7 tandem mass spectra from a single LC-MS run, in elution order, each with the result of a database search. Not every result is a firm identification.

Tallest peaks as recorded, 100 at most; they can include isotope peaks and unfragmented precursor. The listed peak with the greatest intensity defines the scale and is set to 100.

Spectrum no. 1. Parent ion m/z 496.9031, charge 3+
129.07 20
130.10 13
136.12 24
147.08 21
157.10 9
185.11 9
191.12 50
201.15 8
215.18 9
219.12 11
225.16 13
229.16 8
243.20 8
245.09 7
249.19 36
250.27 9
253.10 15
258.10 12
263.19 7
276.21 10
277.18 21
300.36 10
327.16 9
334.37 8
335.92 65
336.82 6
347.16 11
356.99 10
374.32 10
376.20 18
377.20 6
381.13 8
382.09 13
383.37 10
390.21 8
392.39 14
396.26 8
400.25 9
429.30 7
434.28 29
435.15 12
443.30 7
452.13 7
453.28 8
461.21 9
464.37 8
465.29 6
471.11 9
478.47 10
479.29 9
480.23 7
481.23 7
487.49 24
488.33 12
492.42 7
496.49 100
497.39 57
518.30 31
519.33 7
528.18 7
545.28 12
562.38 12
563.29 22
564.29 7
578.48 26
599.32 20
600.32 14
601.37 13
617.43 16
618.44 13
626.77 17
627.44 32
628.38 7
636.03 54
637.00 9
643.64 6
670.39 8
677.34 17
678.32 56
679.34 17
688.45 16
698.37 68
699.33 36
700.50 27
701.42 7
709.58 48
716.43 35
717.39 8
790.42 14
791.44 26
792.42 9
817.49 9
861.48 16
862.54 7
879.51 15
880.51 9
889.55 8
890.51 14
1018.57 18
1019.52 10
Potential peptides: {"AFDHQVLDQ[Deamidated]SAEK": "90%", "AFDHQ[Deamidated]VLDQSAEK": "5%"}
The peaks do not settle the modification site.
Bond coverage: 12 of 12 | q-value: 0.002
Fragment ions (top candidate):
698.37,b6
678.32,y6
636.03,y11^2
191.12,a2
709.58,y12^2
699.33,b6 M+1
434.28,y4
578.48,y10^2
791.44,y7
563.29,y5
147.08,y1
599.32,b5
1018.57,y9
679.34,y6 M+1
890.51,y8
545.28,y5-18
347.16,y3
219.12,b2
276.21,y2
1019.52,y9 M+1
300.36,b5^2
792.42,y7 M+1
201.15,b2-18
396.26,y7^2
564.29,y5 M+1
528.18,b9^2

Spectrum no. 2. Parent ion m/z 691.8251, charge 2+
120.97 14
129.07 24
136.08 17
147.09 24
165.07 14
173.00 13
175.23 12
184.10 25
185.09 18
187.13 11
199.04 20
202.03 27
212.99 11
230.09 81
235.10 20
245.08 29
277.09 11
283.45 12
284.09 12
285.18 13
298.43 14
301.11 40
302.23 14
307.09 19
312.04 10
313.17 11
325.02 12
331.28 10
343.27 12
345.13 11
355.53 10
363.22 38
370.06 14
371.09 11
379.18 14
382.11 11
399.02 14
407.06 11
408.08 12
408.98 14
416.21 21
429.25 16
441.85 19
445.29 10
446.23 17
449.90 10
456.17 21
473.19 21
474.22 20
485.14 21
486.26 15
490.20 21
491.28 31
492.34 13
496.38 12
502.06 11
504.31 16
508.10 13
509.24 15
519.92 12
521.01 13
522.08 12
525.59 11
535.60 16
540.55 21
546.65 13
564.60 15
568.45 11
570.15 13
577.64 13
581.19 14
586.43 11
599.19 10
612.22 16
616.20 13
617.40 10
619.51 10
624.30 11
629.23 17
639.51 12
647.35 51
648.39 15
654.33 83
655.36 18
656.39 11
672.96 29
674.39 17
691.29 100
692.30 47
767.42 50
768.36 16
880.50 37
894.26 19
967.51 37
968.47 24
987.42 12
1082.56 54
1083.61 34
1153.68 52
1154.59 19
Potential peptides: {"NN[Deamidated]ADSLIYQSEK": "65%", "N[Deamidated]NADSLIYQSEK": "30%"}
The peaks do not settle the modification site.
Fragment ions (top candidate):
654.33,y5
230.09,b2
1082.56,y9
1153.68,y10
767.42,y6
301.11,b3
363.22,y3
880.50,y7
967.51,y8
1083.61,y9 M+1
491.28,y4
202.03,a2
129.07,y1-18
968.47,y8 M+1
147.09,y1
485.14,b5-18
416.21,b4
1154.59,y10 M+1
655.36,y5 M+1
136.08,immonium Y
768.36,y6 M+1
492.34,y4 M+1
616.20,b6
284.09,b3-17
212.99,b2-17

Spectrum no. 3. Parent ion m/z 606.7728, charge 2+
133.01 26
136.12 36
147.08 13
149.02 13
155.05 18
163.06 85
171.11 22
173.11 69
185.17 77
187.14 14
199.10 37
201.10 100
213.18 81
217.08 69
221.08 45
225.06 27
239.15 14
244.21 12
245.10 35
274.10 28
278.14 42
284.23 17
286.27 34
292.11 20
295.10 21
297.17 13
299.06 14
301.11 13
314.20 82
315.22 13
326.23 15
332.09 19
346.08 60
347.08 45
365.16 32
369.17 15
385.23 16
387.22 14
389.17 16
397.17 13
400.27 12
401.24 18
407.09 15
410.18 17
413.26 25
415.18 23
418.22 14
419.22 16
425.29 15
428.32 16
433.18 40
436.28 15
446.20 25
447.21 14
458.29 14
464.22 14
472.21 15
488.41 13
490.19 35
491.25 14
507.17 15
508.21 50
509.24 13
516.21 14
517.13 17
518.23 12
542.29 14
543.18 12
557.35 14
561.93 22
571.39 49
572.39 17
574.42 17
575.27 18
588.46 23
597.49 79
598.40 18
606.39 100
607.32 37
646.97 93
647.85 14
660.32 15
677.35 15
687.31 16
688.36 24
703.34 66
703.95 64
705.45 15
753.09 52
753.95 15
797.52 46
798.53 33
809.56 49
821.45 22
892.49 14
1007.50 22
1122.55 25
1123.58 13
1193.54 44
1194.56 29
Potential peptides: {"YNSVAGITDESG": "99%"}
Bond coverage: 7 of 11 | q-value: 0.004 | Cleavage: one end was not made by the enzyme
Fragment ions:
163.06,y2
597.49,parent-18^2
508.21,y5
278.14,b2
365.16,b3
274.10,y3-18
446.20,b4-18
688.36,b7-17
292.11,y3
575.27,b6-17
517.13,b5-18
687.31,b7-18
389.17,y4-18
705.45,b7
507.17,a5
407.09,y4
436.28,a4
660.32,y7-18
464.22,b4
509.24,y5 M+1

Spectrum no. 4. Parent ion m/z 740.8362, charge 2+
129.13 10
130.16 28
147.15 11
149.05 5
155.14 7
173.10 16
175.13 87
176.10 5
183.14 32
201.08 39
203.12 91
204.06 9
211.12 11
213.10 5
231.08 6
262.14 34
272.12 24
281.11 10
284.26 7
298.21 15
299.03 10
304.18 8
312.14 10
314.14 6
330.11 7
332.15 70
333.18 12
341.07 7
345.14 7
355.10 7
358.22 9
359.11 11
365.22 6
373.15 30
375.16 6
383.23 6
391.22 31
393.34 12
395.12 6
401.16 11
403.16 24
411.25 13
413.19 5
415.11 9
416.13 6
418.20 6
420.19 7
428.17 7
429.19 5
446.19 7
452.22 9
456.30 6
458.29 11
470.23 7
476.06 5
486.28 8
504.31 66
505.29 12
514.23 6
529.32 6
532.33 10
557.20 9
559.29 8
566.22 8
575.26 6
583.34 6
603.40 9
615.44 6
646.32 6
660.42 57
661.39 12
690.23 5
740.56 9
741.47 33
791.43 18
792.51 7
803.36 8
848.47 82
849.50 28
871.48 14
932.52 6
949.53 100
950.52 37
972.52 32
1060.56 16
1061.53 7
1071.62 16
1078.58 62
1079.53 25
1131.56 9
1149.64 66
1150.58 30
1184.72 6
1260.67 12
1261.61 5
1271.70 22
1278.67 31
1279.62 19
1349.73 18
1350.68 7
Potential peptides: {"MAQ[Deamidated]AETGMGVIEDK": "99%"}
Bond coverage: 13 of 13 | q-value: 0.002
Fragment ions:
949.53,y9
203.12,b2
175.13,a2
848.47,y8
332.15,b3
1149.64,y11
504.31,y4
1078.58,y10
660.42,y6
950.52,y9 M+1
262.14,y2
391.22,y3
1278.67,y12
1150.58,y11 M+1
849.50,y8 M+1
130.16,y1-17
1079.53,y10 M+1
403.16,b4
1279.62,y12 M+1
1349.73,y13
791.43,y7
1060.56,y10-18
505.29,y4 M+1
661.39,y6 M+1
1260.67,y12-18
147.15,y1
532.33,b5
129.13,y1-18
603.40,y5
1131.56,y11-18
304.18,a3
803.36,b8-18
486.28,y4-18
1350.68,y13 M+1
792.51,y7 M+1
514.23,b5-18
375.16,a4
575.26,y11^2
932.52,y9-17
314.14,b3-18
690.23,b7

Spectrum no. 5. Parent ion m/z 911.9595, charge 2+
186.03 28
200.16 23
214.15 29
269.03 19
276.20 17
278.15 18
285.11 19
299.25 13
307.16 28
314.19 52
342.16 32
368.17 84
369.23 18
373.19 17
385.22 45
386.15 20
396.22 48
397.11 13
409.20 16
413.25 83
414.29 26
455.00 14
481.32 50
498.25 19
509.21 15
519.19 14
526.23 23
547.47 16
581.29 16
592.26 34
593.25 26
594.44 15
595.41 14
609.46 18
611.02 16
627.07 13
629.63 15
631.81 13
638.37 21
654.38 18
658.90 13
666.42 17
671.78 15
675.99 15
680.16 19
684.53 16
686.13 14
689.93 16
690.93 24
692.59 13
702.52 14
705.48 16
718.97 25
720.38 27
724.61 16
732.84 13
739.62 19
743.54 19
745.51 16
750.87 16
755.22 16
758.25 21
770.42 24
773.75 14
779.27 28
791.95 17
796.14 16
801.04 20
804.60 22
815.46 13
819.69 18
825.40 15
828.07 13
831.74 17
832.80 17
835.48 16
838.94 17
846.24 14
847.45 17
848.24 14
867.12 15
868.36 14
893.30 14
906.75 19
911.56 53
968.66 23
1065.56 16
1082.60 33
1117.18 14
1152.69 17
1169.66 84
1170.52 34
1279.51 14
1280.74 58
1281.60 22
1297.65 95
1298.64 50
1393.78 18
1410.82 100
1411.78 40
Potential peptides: {"AGANVIQSNTFQSNLMK": "99%"}
Bond coverage: 10 of 16 | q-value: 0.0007 | Cleavage: one end was not made by the enzyme
Fragment ions:
1410.82,y12
1297.65,y11
1169.66,y10
413.25,b5
314.19,b4
1298.64,y11 M+1
396.22,b5-17
385.22,a5
1411.78,y12 M+1
1170.52,y10 M+1
592.26,y5
1082.60,y9
720.38,y6
414.29,b5 M+1
200.16,b3
526.23,b6
968.66,y8
498.25,a6
654.38,b7
278.15,y2
1065.56,y9-17
509.21,b6-17
397.11,b5-17 M+1

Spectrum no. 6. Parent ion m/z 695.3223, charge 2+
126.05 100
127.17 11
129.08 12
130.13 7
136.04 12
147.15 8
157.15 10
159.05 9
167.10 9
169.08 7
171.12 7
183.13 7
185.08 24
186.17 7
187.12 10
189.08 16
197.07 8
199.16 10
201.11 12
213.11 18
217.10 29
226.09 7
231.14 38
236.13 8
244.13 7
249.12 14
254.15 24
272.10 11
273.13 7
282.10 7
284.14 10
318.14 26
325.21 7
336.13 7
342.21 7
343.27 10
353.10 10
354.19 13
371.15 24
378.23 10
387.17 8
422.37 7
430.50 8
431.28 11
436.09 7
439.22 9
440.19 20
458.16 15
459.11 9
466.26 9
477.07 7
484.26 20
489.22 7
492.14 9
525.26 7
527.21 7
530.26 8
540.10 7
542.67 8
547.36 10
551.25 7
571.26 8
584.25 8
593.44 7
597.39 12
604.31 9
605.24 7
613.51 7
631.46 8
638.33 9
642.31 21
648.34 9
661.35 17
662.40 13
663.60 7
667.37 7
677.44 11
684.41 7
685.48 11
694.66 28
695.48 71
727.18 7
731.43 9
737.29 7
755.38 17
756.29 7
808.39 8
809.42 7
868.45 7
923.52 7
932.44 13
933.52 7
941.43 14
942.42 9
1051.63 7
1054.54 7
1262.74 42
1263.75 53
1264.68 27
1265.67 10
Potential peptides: {"ADPSSPASDILSET": "99%"}
Bond coverage: 8 of 13 | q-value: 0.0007 | Cleavage: one end was not made by the enzyme
Fragment ions:
231.14,y2-18
318.14,y3-18
371.15,b4
440.19,b5-18
458.16,b5
249.12,y2
941.43,b10
932.44,y9
677.44,y6
187.12,b2
284.14,b3
353.10,b4-18
942.42,b10 M+1
159.05,a2
933.52,y9 M+1
527.21,a6
169.08,b2-18
1054.54,b11
923.52,b10-18
336.13,y3

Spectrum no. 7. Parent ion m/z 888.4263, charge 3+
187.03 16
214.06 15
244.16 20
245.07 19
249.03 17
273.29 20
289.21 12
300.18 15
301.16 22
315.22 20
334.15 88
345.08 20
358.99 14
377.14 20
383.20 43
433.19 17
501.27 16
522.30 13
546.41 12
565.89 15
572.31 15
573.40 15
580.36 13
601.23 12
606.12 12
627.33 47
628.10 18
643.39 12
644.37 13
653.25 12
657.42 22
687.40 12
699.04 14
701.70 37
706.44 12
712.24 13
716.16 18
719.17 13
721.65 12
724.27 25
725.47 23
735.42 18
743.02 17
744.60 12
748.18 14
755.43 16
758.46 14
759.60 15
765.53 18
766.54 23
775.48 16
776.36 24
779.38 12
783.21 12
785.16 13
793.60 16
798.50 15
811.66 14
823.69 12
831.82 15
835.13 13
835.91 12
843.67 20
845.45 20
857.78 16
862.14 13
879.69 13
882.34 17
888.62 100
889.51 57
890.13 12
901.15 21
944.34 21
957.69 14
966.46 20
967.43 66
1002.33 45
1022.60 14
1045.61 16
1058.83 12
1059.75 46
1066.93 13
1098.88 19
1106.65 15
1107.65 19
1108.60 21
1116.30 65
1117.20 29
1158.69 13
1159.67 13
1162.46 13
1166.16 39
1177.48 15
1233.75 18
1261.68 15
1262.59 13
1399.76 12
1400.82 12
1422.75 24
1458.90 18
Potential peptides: {"DAFVNNAMDTYTSTLNFTDKVAPK": "99%"}
Bond coverage: 13 of 23 | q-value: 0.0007 | Cleavage: one end was not made by the enzyme
Fragment ions:
334.15,b3
1116.30,y20^2
1002.33,y18^2
766.54,b14^2
657.42,y6
901.15,y16^2
845.45,b8-18
843.67,y15^2
315.22,y3
966.46,y17^2
244.16,y2
1233.75,y11
433.19,b4
187.03,b2
758.46,y7

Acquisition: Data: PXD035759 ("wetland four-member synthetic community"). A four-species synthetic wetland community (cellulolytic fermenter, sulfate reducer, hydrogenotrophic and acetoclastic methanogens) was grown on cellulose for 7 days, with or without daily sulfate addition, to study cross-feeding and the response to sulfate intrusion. Sample conditions: organism: Ruminiclostridium cellulolyticum + Desulfovibrio vulgaris + Methanospirillum hungatei + Methanosaeta concilii; strain: H10 + Hildenborough + JF-1 + GP6; material: cells (quad-culture cell pellet); medium: modified VM medium with 10 g/L cellulose. Digest: trypsin. Instrument used: LTQ Orbitrap Elite. Fragmentation used: HCD. Expect fragment mass errors of up to 0.5 m/z.